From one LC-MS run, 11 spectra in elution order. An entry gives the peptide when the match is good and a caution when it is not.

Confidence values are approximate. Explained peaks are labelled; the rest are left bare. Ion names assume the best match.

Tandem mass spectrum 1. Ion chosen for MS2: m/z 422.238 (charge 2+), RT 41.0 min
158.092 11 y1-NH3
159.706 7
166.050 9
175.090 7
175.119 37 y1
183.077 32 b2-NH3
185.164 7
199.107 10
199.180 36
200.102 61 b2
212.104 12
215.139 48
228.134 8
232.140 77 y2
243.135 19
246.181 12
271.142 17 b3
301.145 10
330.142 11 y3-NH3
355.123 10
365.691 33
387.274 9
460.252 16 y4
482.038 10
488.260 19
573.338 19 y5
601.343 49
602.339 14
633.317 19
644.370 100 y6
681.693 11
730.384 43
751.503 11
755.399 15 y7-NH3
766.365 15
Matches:
* AQAILDGR	0.99

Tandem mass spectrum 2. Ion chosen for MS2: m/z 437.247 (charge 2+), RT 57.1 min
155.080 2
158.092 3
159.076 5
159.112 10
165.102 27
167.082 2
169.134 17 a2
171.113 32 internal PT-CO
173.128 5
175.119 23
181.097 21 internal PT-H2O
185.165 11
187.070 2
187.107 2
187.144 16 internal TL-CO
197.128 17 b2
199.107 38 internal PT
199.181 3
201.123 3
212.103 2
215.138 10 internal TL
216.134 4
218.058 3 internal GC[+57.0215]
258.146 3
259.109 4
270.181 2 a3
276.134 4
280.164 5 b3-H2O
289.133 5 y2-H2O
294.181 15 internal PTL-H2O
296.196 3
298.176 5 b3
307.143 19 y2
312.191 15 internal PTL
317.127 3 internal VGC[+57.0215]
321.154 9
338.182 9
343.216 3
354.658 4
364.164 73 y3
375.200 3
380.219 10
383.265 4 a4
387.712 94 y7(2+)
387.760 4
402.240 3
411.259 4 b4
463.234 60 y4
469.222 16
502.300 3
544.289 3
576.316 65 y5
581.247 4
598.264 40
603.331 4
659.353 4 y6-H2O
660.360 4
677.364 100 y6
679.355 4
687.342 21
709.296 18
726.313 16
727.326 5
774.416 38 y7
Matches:
* VPTLVGC[+57.0215]K	0.99

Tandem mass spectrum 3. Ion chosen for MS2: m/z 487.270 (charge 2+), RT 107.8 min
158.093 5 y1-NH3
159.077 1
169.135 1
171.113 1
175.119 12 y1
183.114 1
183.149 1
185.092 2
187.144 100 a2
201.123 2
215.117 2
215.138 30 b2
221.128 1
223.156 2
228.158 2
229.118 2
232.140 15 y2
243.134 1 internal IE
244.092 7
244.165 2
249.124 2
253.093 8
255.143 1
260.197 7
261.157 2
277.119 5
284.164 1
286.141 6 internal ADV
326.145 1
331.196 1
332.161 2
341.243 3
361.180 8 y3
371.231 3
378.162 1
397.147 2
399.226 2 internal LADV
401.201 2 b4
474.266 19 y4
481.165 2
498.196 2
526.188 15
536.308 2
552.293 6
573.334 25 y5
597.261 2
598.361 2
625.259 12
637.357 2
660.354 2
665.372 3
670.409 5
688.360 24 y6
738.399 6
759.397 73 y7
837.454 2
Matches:
* TLADVIEGR	0.99
Likely co-fragmented peptide: HDSGEVVTTFELK, 3+, precursor 487.91. Ions: 253.09: b2, 260.20: y2, 397.15: b4, 526.19: b5, 536.31: y4, 625.26: b6, 637.36: y5, 738.40: y6

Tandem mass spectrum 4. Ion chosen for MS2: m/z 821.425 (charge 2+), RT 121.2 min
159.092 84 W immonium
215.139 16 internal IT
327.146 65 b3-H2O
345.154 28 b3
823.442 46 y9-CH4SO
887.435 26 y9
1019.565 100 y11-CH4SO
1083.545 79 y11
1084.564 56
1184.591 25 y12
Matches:
* ASWITPVPGGVGPM[+15.9949]TR	0.90

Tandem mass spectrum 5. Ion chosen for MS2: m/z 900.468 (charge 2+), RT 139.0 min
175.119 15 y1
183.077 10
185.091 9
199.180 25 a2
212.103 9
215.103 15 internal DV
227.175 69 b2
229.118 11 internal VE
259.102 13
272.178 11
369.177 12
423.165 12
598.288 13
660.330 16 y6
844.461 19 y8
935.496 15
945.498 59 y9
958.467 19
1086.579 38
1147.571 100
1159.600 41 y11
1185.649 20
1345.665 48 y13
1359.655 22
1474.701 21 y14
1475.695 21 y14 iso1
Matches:
* ILVEGEDVTALDAEGLR	0.99

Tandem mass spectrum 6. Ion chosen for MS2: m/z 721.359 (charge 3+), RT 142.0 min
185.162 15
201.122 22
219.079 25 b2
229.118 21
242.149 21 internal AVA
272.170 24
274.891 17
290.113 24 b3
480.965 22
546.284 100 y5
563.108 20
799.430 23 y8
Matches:
* SMAVAGVDPAIMGYGPVPSTNK	0.60

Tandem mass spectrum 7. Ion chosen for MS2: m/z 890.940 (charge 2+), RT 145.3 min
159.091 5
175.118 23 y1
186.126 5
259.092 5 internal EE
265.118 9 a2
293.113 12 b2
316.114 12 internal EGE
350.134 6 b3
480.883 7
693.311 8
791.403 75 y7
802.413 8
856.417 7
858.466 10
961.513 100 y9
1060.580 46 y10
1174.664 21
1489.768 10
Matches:
* YEGEELVGLPSSTIMR	0.90

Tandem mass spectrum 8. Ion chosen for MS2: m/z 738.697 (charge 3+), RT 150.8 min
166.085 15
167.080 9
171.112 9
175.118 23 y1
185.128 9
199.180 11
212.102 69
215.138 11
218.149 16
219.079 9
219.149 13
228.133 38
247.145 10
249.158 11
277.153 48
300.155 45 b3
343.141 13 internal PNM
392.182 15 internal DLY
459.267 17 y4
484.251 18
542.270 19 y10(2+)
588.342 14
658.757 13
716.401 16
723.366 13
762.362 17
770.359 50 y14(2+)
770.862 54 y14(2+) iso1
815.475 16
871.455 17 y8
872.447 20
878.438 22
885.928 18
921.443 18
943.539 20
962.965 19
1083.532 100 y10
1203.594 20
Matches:
* ADLYLVPNMNPDGAFHGNLR	0.90

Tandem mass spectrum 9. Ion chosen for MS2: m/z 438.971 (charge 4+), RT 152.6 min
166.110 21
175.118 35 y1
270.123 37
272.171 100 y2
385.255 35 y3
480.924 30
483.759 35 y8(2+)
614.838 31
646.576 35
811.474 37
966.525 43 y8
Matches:
* QWSTFHPEFAHLPR	0.90

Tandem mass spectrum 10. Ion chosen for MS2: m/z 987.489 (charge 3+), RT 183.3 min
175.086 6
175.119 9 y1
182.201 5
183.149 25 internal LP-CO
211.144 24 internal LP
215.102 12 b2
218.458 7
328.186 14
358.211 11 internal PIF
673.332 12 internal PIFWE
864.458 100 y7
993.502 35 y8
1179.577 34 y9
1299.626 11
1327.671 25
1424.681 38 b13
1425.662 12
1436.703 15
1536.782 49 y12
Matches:
* VDPTVSHC[+57.0215]TQSVLPIFWEPSIYQTR	0.90

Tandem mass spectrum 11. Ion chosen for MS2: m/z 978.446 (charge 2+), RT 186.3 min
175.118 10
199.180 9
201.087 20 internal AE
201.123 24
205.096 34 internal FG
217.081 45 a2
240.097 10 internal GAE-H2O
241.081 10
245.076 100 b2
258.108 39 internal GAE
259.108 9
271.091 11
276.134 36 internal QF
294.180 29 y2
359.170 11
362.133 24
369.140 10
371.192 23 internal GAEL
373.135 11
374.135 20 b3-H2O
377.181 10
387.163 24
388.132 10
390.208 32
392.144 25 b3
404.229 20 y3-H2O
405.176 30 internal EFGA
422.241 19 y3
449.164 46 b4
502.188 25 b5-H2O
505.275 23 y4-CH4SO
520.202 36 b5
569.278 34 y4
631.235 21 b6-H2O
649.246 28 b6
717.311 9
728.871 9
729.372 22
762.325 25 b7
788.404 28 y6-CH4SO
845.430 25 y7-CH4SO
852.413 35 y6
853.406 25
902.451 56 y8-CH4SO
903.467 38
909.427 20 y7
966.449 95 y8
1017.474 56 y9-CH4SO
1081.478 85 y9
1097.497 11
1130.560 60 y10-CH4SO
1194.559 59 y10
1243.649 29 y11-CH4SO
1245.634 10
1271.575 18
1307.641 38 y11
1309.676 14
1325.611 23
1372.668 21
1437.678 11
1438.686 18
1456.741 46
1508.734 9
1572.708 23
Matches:
* DEFGAELLDGGPWM[+15.9949]QFK	0.99

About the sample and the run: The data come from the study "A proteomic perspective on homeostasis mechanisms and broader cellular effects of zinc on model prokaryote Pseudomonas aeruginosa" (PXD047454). The sample was obtained from Pseudomonas aeruginosa PAO1. Sample details: material: cells; medium: M9 minimal medium; time: 16 h (mid-log phase). The digestion used trypsin. Instrument: Q Exactive.